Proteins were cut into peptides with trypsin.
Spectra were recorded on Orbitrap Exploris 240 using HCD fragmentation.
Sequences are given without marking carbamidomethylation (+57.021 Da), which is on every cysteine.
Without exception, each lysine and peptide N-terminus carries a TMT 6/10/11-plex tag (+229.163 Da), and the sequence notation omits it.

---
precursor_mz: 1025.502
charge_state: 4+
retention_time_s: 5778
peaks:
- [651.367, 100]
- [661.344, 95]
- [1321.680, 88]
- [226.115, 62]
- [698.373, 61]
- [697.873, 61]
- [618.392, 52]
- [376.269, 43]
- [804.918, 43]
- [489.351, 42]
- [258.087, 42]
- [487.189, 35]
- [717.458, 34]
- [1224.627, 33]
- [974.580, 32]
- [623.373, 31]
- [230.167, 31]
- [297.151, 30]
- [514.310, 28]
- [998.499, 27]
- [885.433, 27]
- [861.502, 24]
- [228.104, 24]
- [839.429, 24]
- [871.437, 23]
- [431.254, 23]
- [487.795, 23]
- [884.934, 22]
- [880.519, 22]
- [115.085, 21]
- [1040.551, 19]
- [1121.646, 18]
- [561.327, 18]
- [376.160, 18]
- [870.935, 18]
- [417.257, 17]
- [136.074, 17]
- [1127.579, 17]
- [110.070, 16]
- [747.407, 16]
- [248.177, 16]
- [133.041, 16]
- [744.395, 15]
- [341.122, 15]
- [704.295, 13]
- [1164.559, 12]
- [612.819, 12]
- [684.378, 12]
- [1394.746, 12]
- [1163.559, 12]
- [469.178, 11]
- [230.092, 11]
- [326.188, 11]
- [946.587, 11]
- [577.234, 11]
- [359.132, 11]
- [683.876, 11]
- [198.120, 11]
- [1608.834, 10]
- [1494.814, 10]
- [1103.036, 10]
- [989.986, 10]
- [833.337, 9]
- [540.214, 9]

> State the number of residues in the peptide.
Number of residues: 32.

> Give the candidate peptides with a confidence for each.
LGNHPLLFSGEVDCLNPQAPCTQPPSCYVELK, 99%

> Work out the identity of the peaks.
immonium H (110.070); immonium C(cam) (133.041); immonium Y (136.074); internal PQ-CO (198.120); internal PQ (226.115); internal PC-CO (230.092); whole tag (230.167); internal PC (258.087); internal PQA (297.151); b4++ (326.188); internal PCT-H2O (341.122); internal PCT (359.132); y1 (376.269); b6++ (431.254); internal PCTQ (487.189); b7++ (487.795); y2 (489.351); b3 (514.310); b8++ (561.327); y8++ (612.819); y3 (618.392); a4 (623.373); b4 (651.367); y9++ (661.344); b11++ (697.873); b11++ 13C (698.373); internal PPSCYV (704.295); y4 (717.458); b12++ (747.407); b13++ (804.918); b6 (861.502); y5 (880.519); b14++ (884.934); b14++ 13C (885.433); a7 (946.587); b7 (974.580); b16-NH3++ (989.986); b16++ (998.499); y6 (1040.551); b8 (1121.646); y7 (1127.579); y8 (1224.627); y9 (1321.680); b11 (1394.746); b13 (1608.834)

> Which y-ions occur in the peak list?
y1, y2, y3, y4, y5, y6, y7, y8 and y9.

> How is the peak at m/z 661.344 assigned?
The ion y9++ gives the peak at m/z 661.344; it corresponds to the last 9 residues (PPSCYVELK), charge 2+.

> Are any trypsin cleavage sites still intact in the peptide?
None.